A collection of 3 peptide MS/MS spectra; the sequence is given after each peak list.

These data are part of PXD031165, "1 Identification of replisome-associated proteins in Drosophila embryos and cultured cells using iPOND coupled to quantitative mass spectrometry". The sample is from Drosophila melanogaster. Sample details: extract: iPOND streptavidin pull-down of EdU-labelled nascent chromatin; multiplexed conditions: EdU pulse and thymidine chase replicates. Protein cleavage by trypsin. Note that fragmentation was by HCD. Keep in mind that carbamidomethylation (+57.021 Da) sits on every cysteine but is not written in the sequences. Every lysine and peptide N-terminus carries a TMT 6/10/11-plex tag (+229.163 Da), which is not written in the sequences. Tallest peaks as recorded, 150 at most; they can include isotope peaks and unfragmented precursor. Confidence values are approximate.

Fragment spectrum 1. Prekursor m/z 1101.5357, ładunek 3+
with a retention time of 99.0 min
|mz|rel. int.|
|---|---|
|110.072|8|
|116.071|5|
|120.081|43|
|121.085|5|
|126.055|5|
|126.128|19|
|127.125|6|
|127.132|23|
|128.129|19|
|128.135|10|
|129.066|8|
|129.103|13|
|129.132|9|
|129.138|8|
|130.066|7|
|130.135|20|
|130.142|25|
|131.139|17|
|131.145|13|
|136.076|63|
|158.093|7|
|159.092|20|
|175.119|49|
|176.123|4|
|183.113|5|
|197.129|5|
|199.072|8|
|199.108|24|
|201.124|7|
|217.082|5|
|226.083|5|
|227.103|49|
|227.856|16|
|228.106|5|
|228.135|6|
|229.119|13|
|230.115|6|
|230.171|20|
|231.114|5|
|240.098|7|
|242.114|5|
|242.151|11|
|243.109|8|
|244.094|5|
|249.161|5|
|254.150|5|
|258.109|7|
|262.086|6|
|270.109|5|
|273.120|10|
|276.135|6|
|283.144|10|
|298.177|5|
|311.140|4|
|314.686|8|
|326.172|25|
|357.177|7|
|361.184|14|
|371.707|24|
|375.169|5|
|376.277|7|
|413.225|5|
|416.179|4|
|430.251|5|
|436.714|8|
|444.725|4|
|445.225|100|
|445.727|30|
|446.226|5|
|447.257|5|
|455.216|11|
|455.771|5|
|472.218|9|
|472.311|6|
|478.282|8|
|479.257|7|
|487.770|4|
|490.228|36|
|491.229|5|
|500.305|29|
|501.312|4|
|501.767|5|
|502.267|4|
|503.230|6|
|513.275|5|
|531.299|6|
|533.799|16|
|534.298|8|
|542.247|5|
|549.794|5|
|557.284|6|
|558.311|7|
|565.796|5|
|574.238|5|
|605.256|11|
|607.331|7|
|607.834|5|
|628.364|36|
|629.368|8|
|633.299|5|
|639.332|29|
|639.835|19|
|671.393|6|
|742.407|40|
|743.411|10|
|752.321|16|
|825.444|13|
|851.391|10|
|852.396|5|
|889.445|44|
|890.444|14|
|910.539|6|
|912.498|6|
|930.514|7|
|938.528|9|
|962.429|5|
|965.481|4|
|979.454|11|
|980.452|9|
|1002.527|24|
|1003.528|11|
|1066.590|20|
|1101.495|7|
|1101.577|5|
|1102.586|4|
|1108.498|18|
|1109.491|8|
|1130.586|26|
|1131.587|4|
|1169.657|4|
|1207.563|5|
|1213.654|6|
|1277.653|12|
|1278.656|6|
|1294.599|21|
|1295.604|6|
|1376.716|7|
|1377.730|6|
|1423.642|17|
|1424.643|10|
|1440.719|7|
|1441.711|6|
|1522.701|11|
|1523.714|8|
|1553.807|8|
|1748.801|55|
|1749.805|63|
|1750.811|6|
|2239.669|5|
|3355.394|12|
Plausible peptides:
#1 NGVQNM[Oxidation]LQFYIPEVESVEQVFDEADR at M+1 (firm)
Theoretical neutral mass: 3300.5812 Da; Bonds covered: 21 of 25; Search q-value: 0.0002; Precursor neutral mass: 3301.585 Da (M+1 peak); Order taken from the database: N1-V3, P12-E13, A24-D25
Peak labels: y15 13C = 1749.805 | Imm-Y = 136.076 | y15 = 1748.801 | internal PE = 227.103 | y1 = 175.119 | b6 = 889.445 | Imm-F = 120.081 | b5 = 742.407 | b4 = 628.364 | y4 = 490.228 | b3 = 500.305 | b8 = 1130.586 | reporter = 130.142 | internal PEV = 326.172 | internal PE-CO = 199.108 | b7 = 1002.527 | reporter = 127.132 | y11 = 1294.599 | b8-CH4SO = 1066.590 | whole tag = 230.171 | reporter = 130.135 | reporter = 126.128 | reporter = 128.129 | y9 = 1108.498 | y12 = 1423.642 | reporter = 131.139 | y6 = 752.321 | b6 13C = 890.444 | y3 = 361.184 | internal EV = 229.119 | b6-CH4SO = 825.444 | reporter = 131.145 | b9 = 1277.653 | y8 = 979.454 | y13 = 1522.701 | internal PEVE = 455.216 | internal LQ = 242.151 | y5 = 605.256 | b7 13C = 1003.528 | b5 13C = 743.411 | y2-NH3 = 273.120 | y12 13C = 1424.643 | y7 = 851.391 | reporter = 128.135 | internal FY-CO = 283.144 | reporter = 129.132 | y8 13C = 980.452 | y4-H2O = 472.218 | b7-CH4SO = 938.528 | internal QN = 243.109 | reporter = 129.138 | b11 = 1553.807 | internal ES-H2O = 199.072 | y13 13C = 1523.714 | b4 13C = 629.368 | b10 = 1440.719 | internal VEQ = 357.177 | y1-NH3 = 158.093 | internal EQ = 258.109 | b10-CH4SO = 1376.716 | internal EQ-H2O = 240.098 | internal EV-CO = 201.124 | internal NM[Oxidation] = 262.086 | y15 13C2 = 1750.811 | y11 13C = 1295.604 | b9-CH4SO = 1213.654 | reporter = 127.125 | b9 13C = 1278.656 | b10 13C = 1441.711 | internal QF = 276.135 | internal VQ = 228.135 | b10-CH4SO 13C = 1377.730 | a3 = 472.311 | internal EQ-CO = 230.115 | internal QNM[Oxidation]L = 503.230 | internal PEVES = 542.247 | internal PE 13C = 228.106 | internal ES = 217.082 | y7 13C = 852.396 | internal NM[Oxidation]L = 375.169 | y10 = 1207.563 | y8-NH3 = 962.429 | Imm-F 13C = 121.085 | y4 13C = 491.229 | b3 13C = 501.312 | y1 13C = 176.123 | a8 = 1102.586 | b8 13C = 1131.587 | internal FY = 311.140

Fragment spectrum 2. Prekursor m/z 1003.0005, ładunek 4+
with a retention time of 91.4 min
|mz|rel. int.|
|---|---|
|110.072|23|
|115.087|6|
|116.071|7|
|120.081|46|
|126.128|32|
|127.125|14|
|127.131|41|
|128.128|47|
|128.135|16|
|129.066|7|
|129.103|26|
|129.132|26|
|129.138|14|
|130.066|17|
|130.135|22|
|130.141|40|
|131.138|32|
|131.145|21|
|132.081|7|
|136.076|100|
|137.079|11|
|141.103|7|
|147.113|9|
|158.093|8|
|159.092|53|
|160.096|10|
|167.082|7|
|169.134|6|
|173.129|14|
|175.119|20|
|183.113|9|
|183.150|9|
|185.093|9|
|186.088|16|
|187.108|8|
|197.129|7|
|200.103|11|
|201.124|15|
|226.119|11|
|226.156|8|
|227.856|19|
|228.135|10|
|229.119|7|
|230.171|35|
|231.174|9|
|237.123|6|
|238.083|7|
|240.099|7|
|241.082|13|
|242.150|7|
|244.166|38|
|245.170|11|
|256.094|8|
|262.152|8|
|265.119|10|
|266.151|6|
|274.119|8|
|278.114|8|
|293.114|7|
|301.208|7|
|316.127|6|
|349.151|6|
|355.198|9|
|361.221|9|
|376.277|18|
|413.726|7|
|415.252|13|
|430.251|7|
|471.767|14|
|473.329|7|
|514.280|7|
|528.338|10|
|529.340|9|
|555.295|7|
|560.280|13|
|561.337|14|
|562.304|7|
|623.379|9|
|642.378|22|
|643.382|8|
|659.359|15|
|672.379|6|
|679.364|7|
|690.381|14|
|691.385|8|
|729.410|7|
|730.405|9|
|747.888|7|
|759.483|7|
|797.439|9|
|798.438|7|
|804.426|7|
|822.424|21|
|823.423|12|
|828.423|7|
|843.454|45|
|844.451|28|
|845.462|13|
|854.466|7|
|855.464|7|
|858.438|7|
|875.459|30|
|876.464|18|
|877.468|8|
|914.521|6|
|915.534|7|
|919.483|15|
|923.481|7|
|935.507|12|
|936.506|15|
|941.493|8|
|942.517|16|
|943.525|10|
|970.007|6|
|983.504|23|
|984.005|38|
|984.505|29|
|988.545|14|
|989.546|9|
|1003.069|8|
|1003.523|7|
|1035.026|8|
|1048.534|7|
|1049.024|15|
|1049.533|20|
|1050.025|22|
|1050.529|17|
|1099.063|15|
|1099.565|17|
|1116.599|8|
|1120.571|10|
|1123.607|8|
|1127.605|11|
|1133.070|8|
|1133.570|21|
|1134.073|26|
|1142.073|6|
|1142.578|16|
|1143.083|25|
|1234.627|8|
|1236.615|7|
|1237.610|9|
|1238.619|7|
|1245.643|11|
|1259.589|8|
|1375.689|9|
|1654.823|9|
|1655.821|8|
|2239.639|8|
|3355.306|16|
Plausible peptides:
#1 GATEAYLWDKNEEMVSWYEEQINAESIVSR at M+3 (firm)
Theoretical neutral mass: 4004.9508 Da; Bonds covered: 18 of 29; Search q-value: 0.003; Precursor neutral mass: 4007.973 Da (M+3 peak); Order taken from the database: G1-A5, W8-D9, V15-S16, W17-E19, N23-A24, S26-I27
Peak labels: Imm-Y = 136.076 | Imm-W = 159.092 | reporter = 128.128 | reporter = 127.131 | reporter = 130.141 | b13 2+ 13C = 984.005 | whole tag = 230.171 | reporter = 126.128 | reporter = 131.138 | y8 = 875.459 | b13 2+ 13C2 = 984.505 | b16-NH3 2+ 13C = 1134.073 | reporter = 129.132 | b16 2+ 13C2 = 1143.083 | b13 2+ = 983.504 | reporter = 130.135 | b16-NH3 2+ = 1133.570 | b6 = 822.424 | reporter = 131.145 | b14 2+ 13C = 1049.533 | y1 = 175.119 | y8 13C = 876.464 | reporter = 128.135 | b16 2+ 13C = 1142.578 | b14 2+ = 1049.024 | b7 13C = 936.506 | b5 = 659.359 | reporter = 127.125 | y9 = 988.545 | reporter = 129.138 | y6 = 690.381 | y5 = 561.337 | b7 = 935.507 | b6 13C = 823.423 | Imm-Y 13C = 137.079 | y11 = 1245.643 | Imm-W 13C = 160.096 | y9 13C = 989.546 | b9 13C = 1237.610 | y3 = 361.221 | b10 2+ = 797.439 | whole tag 13C = 231.174 | y6 13C = 691.385 | y1-NH3 = 158.093 | y2 = 262.152 | y8 13C2 = 877.468 | b16-H2O 2+ = 1133.070 | y10 = 1116.599 | y8-NH3 = 858.438 | b9 = 1236.615 | b11 2+ = 854.466 | b9 13C2 = 1238.619 | b16 2+ = 1142.073

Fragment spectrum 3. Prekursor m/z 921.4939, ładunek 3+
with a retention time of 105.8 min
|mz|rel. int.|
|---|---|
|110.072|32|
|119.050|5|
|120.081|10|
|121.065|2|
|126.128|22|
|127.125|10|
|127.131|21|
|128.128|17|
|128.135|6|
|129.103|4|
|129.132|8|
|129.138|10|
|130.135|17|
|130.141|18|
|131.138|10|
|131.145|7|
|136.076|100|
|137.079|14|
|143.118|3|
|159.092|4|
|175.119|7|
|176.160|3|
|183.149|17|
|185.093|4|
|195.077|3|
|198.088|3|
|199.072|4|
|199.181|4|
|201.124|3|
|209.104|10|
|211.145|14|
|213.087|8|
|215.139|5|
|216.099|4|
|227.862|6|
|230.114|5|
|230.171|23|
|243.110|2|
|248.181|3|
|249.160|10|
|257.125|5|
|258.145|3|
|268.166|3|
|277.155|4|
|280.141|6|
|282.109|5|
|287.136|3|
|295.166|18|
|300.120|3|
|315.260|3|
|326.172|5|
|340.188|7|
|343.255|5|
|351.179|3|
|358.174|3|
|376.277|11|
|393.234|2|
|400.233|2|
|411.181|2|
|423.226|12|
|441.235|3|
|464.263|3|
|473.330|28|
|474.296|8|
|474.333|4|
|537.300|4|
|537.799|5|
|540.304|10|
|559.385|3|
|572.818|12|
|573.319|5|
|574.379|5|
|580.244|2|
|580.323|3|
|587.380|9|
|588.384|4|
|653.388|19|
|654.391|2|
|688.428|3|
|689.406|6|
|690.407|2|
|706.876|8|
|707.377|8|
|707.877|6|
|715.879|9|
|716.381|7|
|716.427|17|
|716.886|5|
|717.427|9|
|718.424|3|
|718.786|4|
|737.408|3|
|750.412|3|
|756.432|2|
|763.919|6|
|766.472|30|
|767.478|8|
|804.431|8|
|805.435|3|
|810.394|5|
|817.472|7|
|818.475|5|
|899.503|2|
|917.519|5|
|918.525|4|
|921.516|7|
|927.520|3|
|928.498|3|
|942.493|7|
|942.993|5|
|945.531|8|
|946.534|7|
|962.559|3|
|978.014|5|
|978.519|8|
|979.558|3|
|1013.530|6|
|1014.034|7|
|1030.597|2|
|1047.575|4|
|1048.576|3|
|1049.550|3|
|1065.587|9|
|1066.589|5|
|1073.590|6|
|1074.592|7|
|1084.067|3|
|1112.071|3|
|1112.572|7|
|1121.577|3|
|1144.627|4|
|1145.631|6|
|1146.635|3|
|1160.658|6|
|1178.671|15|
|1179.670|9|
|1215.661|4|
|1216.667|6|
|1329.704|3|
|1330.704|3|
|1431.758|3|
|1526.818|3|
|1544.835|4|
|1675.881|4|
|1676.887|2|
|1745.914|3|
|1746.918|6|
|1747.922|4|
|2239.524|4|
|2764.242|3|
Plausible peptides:
#1 LMLETQQAANTLMAHAAASGLLYL at M+2 (firm)
Theoretical neutral mass: 2759.4553 Da; Bonds covered: 12 of 23; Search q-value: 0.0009; Precursor neutral mass: 2761.460 Da (M+2 peak); Order taken from the database: T11-A14, H15-L22, Y23-L24
Peak labels: Imm-Y = 136.076 | Imm-H = 110.072 | whole tag = 230.171 | reporter = 126.128 | reporter = 127.131 | y2 = 295.166 | reporter = 130.141 | reporter = 130.135 | reporter = 128.128 | b4 = 716.427 | Imm-Y 13C = 137.079 | reporter = 131.138 | reporter = 127.125 | reporter = 129.138 | b4 13C = 717.427 | b3 = 587.380 | reporter = 129.132 | b6 = 945.531 | b2 = 474.296 | b20-NH3 2+ 13C = 1112.572 | b7 13C = 1074.592 | b5 = 817.472 | b6 13C = 946.534 | reporter = 131.145 | b7 = 1073.590 | reporter = 128.135 | internal AHA = 280.141 | b14 13C = 1746.918 | b8 13C = 1145.631 | b9 13C = 1216.667 | b1 = 343.255 | internal AAS = 230.114 | b5 13C = 818.475 | internal AAN = 257.125 | b8 = 1144.627 | b9 = 1215.661 | b14 13C2 = 1747.922 | y2-H2O = 277.155 | b3 13C = 588.384 | internal ASG = 216.099 | b12-NH3 = 1526.818 | b10 = 1329.704 | internal ASG-H2O = 198.088 | a4 = 688.428 | b10 13C = 1330.704 | b6-H2O = 927.520 | internal SGL = 258.145 | y14 = 1431.758 | b6-NH3 = 928.498 | a1 = 315.260 | internal ANT = 287.136 | internal TQQ = 358.174 | b14 = 1745.914 | b8 13C2 = 1146.635 | internal AHAA = 351.179 | a3 = 559.385 | b20-NH3 2+ = 1112.071 | internal MAHA = 411.181